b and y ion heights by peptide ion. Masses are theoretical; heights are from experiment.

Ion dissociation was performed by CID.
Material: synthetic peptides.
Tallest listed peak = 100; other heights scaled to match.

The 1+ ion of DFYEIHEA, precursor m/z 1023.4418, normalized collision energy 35
| 356.156 | 12 | y3,
| 426.166 | 2 | b3,
| 469.241 | 5 | y4,
| 555.209 | 8 | b4,
| 598.283 | 3 | y5,
| 668.293 | 8 | b5,
| 761.346 | 3 | y6,
| 805.352 | 40 | b6,
| 908.415 | 15 | y7,
| 934.394 | 100 | b7

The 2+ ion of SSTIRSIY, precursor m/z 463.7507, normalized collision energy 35
| 175.071 | 7 | b2,
| 182.081 | 53 | y1,
| 295.165 | 3 | y2,
| 373.214 | 15 | b7 2+,
| 376.719 | 16 | y6 2+,
| 382.197 | 2 | y3,
| 389.203 | 3 | b4,
| 420.235 | 1 | y7 2+,
| 538.298 | 13 | y4,
| 545.304 | 8 | b5,
| 632.336 | 3 | b6,
| 651.382 | 12 | y5,
| 745.420 | 100 | b7,
| 752.430 | 24 | y6

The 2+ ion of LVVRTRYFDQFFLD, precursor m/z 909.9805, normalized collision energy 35
| 468.329 | 2 | b4,
| 518.309 | 3 | b8 2+,
| 541.266 | 2 | y4,
| 575.822 | 100 | b9 2+,
| 639.851 | 8 | b10 2+,
| 669.324 | 7 | y5,
| 713.385 | 7 | b11 2+,
| 725.478 | 3 | b6,
| 754.370 | 1 | y11 2+,
| 786.920 | 30 | b12 2+,
| 803.904 | 2 | y12 2+,
| 843.462 | 52 | b13 2+,
| 853.438 | 11 | y13 2+,
| 888.541 | 8 | b7,
| 1035.610 | 3 | b8,
| 1150.637 | 27 | b9,
| 1250.584 | 2 | y9,
| 1351.632 | 6 | y10

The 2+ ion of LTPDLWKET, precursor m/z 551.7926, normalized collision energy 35
| 215.139 | 10 | b2,
| 377.203 | 2 | y3,
| 427.219 | 2 | b4,
| 444.727 | 100 | y7 2+,
| 492.263 | 31 | b8 2+,
| 495.251 | 2 | y8 2+,
| 540.303 | 2 | b5,
| 563.282 | 2 | y4,
| 676.366 | 1 | y5,
| 726.382 | 2 | b6,
| 854.477 | 3 | b7,
| 888.446 | 32 | y7,
| 983.520 | 4 | b8

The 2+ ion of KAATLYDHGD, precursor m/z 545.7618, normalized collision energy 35
| 200.139 | 6 | b2,
| 271.176 | 8 | b3,
| 303.611 | 4 | y5 2+,
| 328.125 | 21 | y3,
| 372.224 | 15 | b4,
| 382.203 | 6 | b7 2+,
| 410.677 | 8 | y7 2+,
| 443.152 | 15 | y4,
| 446.196 | 15 | y8 2+,
| 450.732 | 100 | b8 2+,
| 479.243 | 58 | b9 2+,
| 481.714 | 8 | y9 2+,
| 485.308 | 28 | b5,
| 606.215 | 42 | y5,
| 648.372 | 11 | b6,
| 719.299 | 26 | y6,
| 763.398 | 51 | b7,
| 820.347 | 38 | y7,
| 891.384 | 75 | y8,
| 900.457 | 11 | b8,
| 962.421 | 87 | y9